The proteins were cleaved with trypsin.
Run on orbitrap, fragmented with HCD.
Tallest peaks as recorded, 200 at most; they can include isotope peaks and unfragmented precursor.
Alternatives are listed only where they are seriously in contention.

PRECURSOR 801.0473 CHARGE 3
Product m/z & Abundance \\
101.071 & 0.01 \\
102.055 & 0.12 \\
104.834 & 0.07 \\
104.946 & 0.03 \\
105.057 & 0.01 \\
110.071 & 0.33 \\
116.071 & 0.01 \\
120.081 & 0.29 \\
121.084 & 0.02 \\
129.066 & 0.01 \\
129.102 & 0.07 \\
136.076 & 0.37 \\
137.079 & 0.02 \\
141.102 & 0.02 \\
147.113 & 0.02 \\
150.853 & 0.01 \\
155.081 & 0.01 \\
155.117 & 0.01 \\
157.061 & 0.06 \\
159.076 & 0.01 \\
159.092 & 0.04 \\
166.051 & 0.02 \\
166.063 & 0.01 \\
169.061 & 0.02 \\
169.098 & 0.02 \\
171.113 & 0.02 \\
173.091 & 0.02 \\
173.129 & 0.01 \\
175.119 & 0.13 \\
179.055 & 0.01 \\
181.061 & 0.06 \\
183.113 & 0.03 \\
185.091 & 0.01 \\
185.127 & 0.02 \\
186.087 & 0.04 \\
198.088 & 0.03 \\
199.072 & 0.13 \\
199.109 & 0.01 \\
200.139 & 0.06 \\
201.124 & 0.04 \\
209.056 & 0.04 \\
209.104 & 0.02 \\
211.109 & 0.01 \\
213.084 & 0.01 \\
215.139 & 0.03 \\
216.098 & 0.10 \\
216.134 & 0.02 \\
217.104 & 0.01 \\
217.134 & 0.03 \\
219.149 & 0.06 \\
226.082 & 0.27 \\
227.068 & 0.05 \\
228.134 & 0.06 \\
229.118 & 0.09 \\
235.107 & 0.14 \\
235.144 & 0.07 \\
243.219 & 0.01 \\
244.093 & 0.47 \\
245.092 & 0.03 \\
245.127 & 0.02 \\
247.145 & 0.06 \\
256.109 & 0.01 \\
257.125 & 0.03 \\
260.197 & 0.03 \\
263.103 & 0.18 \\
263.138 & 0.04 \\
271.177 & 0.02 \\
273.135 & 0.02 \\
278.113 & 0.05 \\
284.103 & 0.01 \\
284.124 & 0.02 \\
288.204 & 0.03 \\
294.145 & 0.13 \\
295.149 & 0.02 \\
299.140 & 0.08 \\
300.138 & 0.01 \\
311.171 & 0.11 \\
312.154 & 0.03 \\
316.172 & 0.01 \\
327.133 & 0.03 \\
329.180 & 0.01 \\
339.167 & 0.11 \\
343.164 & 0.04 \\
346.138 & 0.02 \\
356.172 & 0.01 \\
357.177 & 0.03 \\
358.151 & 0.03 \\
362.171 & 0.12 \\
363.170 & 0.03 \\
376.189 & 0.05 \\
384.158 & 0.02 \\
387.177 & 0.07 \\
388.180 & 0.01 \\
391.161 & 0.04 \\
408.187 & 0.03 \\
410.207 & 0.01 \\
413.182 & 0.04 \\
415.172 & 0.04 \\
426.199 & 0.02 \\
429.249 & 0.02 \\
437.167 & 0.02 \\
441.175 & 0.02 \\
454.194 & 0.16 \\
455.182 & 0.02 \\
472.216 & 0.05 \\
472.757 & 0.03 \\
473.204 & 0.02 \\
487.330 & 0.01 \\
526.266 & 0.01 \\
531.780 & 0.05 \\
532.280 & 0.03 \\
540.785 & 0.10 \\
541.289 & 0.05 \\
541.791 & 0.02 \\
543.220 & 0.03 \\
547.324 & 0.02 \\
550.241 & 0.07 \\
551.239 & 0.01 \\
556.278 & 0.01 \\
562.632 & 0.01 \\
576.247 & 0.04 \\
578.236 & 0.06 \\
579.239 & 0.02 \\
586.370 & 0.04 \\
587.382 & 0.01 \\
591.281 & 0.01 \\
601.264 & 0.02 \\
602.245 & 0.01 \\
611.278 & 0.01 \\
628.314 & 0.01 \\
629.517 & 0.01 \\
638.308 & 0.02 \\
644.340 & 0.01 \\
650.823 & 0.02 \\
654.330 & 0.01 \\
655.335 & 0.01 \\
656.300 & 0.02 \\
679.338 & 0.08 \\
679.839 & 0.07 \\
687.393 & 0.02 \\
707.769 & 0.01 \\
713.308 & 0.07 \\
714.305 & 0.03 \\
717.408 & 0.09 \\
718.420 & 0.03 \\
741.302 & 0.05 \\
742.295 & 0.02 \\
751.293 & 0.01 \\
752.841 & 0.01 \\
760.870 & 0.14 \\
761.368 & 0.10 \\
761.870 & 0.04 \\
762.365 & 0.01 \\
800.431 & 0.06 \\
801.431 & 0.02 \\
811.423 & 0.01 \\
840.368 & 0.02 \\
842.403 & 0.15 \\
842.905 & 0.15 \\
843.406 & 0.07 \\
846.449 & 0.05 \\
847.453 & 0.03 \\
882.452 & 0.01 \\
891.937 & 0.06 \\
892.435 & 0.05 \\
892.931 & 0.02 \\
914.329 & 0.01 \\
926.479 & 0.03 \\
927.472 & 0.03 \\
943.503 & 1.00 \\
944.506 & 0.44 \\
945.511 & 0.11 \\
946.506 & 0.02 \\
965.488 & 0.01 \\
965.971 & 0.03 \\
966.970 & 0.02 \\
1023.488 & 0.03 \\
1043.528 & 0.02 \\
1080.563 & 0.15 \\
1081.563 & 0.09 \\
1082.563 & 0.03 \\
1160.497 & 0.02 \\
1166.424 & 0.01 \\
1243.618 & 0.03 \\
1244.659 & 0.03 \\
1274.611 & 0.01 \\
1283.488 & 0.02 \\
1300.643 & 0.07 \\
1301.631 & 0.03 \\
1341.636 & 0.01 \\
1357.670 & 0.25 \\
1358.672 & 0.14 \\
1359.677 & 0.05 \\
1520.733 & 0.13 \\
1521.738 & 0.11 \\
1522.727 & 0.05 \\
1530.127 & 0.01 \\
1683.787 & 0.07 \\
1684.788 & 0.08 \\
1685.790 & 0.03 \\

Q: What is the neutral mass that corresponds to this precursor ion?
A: M = (m/z − 1.00728) × 3 = 2400.120 Da.

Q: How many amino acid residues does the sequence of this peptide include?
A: It has 20 residues.

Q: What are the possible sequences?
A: ENIDFVYYGGYHPEMGQILR (almost certain, 99%)

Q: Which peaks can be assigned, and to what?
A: 101.071 [Imm-Q], 102.055 [a1], 110.071 [Imm-H], 120.081 [Imm-F], 121.084 [Imm-F iso1], 136.076 [Imm-Y], 137.079 [Imm-Y iso1], 175.119 [y1], 186.087 [internal-GQ], 200.139 [internal-NI-CO], 201.124 [internal-ID-CO], 216.098 [a2], 217.104 [a2 iso1], 219.149 [internal-FV-CO], 226.082 [b2-H2O], 227.068 [b2-NH3], 228.134 [internal-NI], 229.118 [internal-ID], 235.107 [internal-DF-CO], 235.144 [internal-VY-CO], 244.093 [b2], 247.145 [internal-FV], 263.103 [internal-DF], 263.138 [internal-VY], 271.177 [y2-NH3], 278.113 [internal-YGG], 288.204 [y2], 299.140 [internal-YY-CO], 327.133 [internal-YY], 329.180 [a3], 339.167 [b3-H2O], 343.164 [internal-NID], 357.177 [b3], 358.151 [internal-GYH], 362.171 [internal-DFV], 376.189 [internal-IDF], 384.158 [internal-YYG], 410.207 [internal-FVY], 415.172 [internal-GGYH], 441.175 [internal-YYGG], 454.194 [b4-H2O], 455.182 [b4-NH3], 531.780 [y9-H2O++], 532.280 [y9-H2O++ iso1], 540.785 [y9++], 541.289 [y9++ iso1], 541.791 [y9++ iso2], 543.220 [internal-PEMGQ], 586.370 [y5], 601.264 [b5-H2O], 602.245 [b5-NH3], 650.823 [y11++], 679.338 [y12++], 679.839 [y12++ iso1], 717.408 [y6], 760.870 [y13++], 761.368 [y13++ iso1], 761.870 [y13++ iso2], 762.365 [y13++ iso3], 842.403 [y14++], 842.905 [y14++ iso1], 843.406 [y14++ iso2], 846.449 [y7], 847.453 [y7 iso1], 891.937 [y15++], 892.435 [y15++ iso1], 892.931 [y15++ iso2], 926.479 [y8-NH3], 943.503 [y8], 944.506 [y8 iso1], 945.511 [y8 iso2], 946.506 [y8 iso3], 1080.563 [y9], 1081.563 [y9 iso1], 1082.563 [y9 iso2], 1243.618 [y10], 1300.643 [y11], 1357.670 [y12], 1358.672 [y12 iso1], 1359.677 [y12 iso2], 1520.733 [y13], 1521.738 [y13 iso1], 1683.787 [y14], 1684.788 [y14 iso1], 1685.790 [y14 iso2]

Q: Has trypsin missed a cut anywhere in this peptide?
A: Zero missed sites.

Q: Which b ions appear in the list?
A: b2 and b3.